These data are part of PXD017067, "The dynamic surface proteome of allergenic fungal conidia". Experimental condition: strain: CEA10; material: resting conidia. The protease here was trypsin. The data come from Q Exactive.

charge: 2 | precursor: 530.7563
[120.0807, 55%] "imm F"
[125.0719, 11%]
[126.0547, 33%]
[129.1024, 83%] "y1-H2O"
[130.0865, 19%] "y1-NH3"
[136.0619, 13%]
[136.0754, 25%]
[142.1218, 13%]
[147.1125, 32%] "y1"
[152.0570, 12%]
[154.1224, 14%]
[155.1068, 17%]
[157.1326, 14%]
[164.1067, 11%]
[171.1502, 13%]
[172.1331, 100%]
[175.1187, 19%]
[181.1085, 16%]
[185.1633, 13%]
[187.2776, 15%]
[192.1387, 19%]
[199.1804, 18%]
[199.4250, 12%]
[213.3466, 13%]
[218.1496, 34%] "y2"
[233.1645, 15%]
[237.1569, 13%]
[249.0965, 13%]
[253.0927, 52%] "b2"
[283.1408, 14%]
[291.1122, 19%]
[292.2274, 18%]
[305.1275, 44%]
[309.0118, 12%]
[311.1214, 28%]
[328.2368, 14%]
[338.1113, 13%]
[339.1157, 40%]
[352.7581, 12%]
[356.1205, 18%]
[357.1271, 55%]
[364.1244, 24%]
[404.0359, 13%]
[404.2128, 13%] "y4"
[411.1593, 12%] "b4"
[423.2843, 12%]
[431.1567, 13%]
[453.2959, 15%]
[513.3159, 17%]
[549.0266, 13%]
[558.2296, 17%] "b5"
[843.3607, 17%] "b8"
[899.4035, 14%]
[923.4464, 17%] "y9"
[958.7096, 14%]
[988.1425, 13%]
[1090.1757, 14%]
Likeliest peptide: HDGTFVADAK
P(correct): 99%
Mods: none; Elemental formula: C46H69N13O16; Precursor error: -0.4 ppm; Matched intensity: 28%; Neutral mass: 1059.498 Da